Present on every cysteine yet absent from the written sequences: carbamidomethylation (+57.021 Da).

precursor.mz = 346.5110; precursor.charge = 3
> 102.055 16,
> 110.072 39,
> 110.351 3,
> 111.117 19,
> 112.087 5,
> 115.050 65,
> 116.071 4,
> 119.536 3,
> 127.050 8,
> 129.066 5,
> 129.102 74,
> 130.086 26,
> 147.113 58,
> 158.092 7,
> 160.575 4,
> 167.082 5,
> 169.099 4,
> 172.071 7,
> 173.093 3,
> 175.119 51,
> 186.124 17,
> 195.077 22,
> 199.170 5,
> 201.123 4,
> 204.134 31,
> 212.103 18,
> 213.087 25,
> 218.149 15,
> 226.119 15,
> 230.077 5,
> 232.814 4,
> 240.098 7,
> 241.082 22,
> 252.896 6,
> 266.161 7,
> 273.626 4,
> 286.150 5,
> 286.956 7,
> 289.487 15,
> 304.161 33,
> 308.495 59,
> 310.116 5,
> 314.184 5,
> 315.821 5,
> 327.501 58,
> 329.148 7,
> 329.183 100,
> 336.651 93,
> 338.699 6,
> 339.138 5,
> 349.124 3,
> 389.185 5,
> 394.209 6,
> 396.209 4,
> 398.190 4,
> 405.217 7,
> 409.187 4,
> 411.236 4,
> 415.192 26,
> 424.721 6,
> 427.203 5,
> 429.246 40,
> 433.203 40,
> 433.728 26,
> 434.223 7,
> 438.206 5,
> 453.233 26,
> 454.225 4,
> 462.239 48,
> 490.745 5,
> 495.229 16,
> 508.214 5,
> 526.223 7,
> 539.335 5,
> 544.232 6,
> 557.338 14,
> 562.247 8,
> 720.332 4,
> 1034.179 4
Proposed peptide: GGGGDHKPQGK (99%)
Mods: none; Calculated mass: 1036.5050 Da; Precursor error: +5.9 ppm; Matched intensity: 48%; Backbone bonds with an ion: 8 of 10; Protein match: Nucleolin (NCL, P19338); Protein's organism: Homo sapiens; Measured neutral mass: 1036.511 Da; Residues whose order the peaks leave open: D5-H6, P8-Q9
Fragment ions:
y1-H2O: 129.102
b2: 115.050
y9^3+: 308.495
y10^3+: 327.501
y1: 147.113
y9^2+: 462.239
y4: 429.246
immonium H: 110.072
y2: 204.134
y1-NH3: 130.086
y9-H2O^2+: 453.233
y8^2+: 433.728
y2-H2O: 186.124
y8^3+: 289.487
y5: 557.338
b3: 172.071
y7^2+: 405.217
y8-H2O^2+: 424.721
y10^2+: 490.745
internal GDH: 310.116
internal GDHK: 438.206
internal GGD: 230.077
y3-H2O: 314.184
y4-H2O: 411.236
y7-H2O^2+: 396.209
b9-NH3^2+: 409.187

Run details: Source species: Homo sapiens. Protease used: trypsin. Fragment ions were generated by HCD.